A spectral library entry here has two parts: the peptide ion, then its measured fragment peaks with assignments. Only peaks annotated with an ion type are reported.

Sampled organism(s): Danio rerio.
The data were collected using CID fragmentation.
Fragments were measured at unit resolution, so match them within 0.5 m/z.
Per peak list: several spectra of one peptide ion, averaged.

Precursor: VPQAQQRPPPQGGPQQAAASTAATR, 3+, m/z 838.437
```text
[606.20,117] "y6"
[677.40,255] "y7"
[678.40,97] "y7 M+1"
[748.40,383] "y8"
[756.40,93] "y16(2+)"
[808.60,649] "b7"
[809.60,274] "b7 M+1"
[819.40,365] "y9"
[820.60,165] "y9 M+1"
[853.40,999] "y18(2+)"
[883.40,111] "b17(2+)"
[931.40,215] "y19(2+)"
[947.60,133] "y10"
[995.60,137] "y20(2+)"
[1059.60,95] "y21(2+)"
[1095.00,236] "y22(2+)"
[1227.60,106] "b11"
[1286.60,116] "y14"
```
Certainty: 99%

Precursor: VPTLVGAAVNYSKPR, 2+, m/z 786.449
```text
[383.40,136] "a4 or y3-NH3"
[393.20,84] "b4-H2O"
[411.20,231] "b4"
[412.20,80] "b4 M+1"
[487.40,138] "y4"
[510.40,114] "b5"
[539.40,140] "a6"
[581.40,132] "y11(2+)"
[620.40,135] "b7-H2O"
[638.40,190] "b7"
[650.60,142] "y5"
[691.40,105] "b8-H2O"
[728.00,80] "y14-H2O(2+)"
[737.00,200] "y14(2+)"
[764.60,285] "y6"
[765.40,154] "y6 M+1"
[777.40,111] "p-H2O(2+)"
[863.60,354] "y7"
[864.40,197] "y7 M+1"
[934.60,366] "y8"
[1005.60,109] "y9"
[1062.60,999] "y10"
[1063.60,637] "y10 M+1"
[1161.80,266] "y11"
```
Certainty: 99%

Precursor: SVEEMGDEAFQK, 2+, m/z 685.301
```text
[422.20,428] "y3"
[423.20,146] "y3 M+1"
[427.20,155] "b4-H2O"
[445.20,179] "b4"
[493.40,454] "y4"
[494.40,182] "y4 M+1"
[558.40,164] "b5-H2O"
[576.20,215] "b5"
[592.20,304] "y10(2+)"
[604.40,164] "y5-H2O"
[622.40,218] "y5"
[633.20,160] "b6"
[737.40,271] "y6"
[748.40,193] "b7"
[794.40,999] "y7"
[795.40,647] "y7 M+1"
[859.40,166] "b8-H2O"
[877.40,159] "b8"
[925.60,326] "y8"
[926.40,217] "y8 M+1"
[930.40,180] "b9-H2O"
[948.40,203] "b9"
[949.40,140] "b9 M+1"
[1054.60,190] "y9"
[1095.40,166] "b10"
[1183.60,164] "y10"
[1223.40,178] "b11"
```
Certainty: 99%

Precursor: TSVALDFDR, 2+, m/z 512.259
```text
[288.00,106] "b3"
[290.00,109] "y2"
[341.20,154] "b4-H2O"
[359.20,150] "b4"
[418.20,158] "y7(2+)"
[437.20,366] "y3"
[438.20,107] "y3 M+1"
[454.20,334] "b5-H2O"
[455.20,75] "b5-H2O M+1"
[472.20,268] "b5"
[503.20,698] "p-H2O(2+)"
[552.20,973] "y4"
[553.20,313] "y4 M+1"
[587.20,75] "b6"
[665.40,791] "y5"
[666.40,314] "y5 M+1"
[736.40,999] "y6"
[737.40,492] "y6 M+1"
[835.40,432] "y7"
[836.60,153] "y7 M+1"
```
Certainty: 99%

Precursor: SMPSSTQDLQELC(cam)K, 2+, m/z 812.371
```text
[307.20,31] "y2"
[420.20,37] "y3"
[531.40,25] "y4-H2O"
[549.40,79] "y4"
[660.40,28] "y5-NH3"
[677.40,44] "y5"
[694.80,94] "y12-H2O(2+) or y12-NH3(2+)"
[703.20,999] "y12(2+)"
[803.40,80] "p-H2O(2+)"
[1033.60,40] "y8"
[1075.60,20] "b10"
[1221.60,34] "y10"
[1405.80,36] "y12"
```
Certainty: 99%